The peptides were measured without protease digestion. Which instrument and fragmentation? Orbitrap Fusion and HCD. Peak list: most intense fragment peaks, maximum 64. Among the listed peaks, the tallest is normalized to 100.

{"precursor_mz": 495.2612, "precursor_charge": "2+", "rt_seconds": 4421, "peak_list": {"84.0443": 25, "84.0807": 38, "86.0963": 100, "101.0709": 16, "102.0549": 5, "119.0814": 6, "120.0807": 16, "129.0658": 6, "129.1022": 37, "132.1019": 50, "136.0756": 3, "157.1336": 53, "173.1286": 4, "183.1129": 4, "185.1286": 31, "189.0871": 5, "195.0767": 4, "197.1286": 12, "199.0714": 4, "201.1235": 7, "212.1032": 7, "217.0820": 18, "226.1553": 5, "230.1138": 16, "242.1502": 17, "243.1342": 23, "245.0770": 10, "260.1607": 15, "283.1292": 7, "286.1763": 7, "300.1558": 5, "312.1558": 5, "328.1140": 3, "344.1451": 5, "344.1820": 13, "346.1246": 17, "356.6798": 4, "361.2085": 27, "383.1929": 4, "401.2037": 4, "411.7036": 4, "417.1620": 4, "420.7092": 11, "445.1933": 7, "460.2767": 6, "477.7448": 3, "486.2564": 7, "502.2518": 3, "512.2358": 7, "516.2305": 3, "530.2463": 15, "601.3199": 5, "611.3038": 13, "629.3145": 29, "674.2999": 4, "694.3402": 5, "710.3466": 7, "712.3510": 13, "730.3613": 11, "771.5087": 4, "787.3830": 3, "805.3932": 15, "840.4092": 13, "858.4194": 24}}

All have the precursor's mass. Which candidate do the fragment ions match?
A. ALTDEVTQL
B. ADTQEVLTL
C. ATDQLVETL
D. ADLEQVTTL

ALTDEVTQL, labeled A. Compare the matched b and y ions: 12 for A, 2 for B, 2 for C and 3 for D.

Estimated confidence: confident, 99%
Assigned peaks: {"y1": 132.1019, "y2": 260.1607, "y3": 361.2085, "y4": 460.2767, "y7": 805.3932, "b2": 185.1286, "b3": 286.1763, "b4": 401.2037, "b5": 530.2463, "b6": 629.3145, "b7": 730.3613, "b8": 858.4194, "y2-H2O": 242.1502, "y2-NH3": 243.1342, "y3-NH3": 344.1820, "y7-H2O": 787.3830, "b4-H2O": 383.1929, "b5-H2O": 512.2358, "b6-H2O": 611.3038, "b7-H2O": 712.3510, "b8-H2O": 840.4092, "a2": 157.1336, "a5": 502.2518, "a6": 601.3199, "prec-H2O 2+": 486.2564, "int. VT-CO": 173.1286, "int. VT-H2O": 183.1129, "int. TD-CO": 189.0871, "int. TD-H2O": 199.0714, "int. VT": 201.1235, "int. TQ-H2O": 212.1032, "int. TD": 217.0820, "int. TQ": 230.1138, "int. DE": 245.0770, "int. TDE-H2O": 328.1140, "int. DEV": 344.1451, "int. TDE": 346.1246, "int. TDEV": 445.1933, "imm E-H2O": 84.0443, "imm L/I": 86.0963, "imm Q": 101.0709, "imm E": 102.0549}